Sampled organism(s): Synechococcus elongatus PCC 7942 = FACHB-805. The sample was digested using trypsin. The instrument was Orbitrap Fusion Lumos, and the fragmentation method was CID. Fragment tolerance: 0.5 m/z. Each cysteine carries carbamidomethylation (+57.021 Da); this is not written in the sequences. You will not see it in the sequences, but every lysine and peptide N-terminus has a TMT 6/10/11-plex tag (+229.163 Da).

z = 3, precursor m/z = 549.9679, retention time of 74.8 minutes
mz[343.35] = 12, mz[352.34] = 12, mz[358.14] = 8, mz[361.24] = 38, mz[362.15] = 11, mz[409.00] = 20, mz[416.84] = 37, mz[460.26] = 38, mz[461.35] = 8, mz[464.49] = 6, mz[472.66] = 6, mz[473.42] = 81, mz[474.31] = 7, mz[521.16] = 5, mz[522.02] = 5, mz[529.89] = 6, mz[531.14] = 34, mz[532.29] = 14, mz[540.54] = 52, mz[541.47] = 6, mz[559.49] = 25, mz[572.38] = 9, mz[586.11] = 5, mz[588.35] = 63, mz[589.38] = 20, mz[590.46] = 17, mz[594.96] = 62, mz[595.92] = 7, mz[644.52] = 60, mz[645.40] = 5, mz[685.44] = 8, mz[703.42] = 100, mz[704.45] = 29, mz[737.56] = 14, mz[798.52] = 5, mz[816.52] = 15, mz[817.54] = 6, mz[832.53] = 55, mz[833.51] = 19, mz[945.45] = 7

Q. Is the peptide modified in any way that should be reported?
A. No modifications to list.

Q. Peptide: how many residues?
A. 13 residues long.

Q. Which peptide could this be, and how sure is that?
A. TGTTIEIDGAVWR - 0.99

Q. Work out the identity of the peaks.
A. y6^2 at 352.34, y2 at 361.24, y2 M+1 at 362.15, y7^2 at 409.00, b6^2 at 416.84, y3 at 460.26, y8^2 or b7^2 at 473.42, y9^2 at 529.89, b8^2 at 531.14, b9^2 at 559.49, b4-H2O at 572.38, y5 at 588.35, y5 M+1 at 589.38, b10^2 at 594.96, b11^2 at 644.52, b5-H2O at 685.44, y6 or b5 at 703.42, b12^2 at 737.56, y7-H2O at 798.52, y7 at 816.52, y7 M+1 at 817.54, b6 at 832.53, b6 M+1 at 833.51

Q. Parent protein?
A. Elongation factor P (efp, Q54760), residues 9 to 21.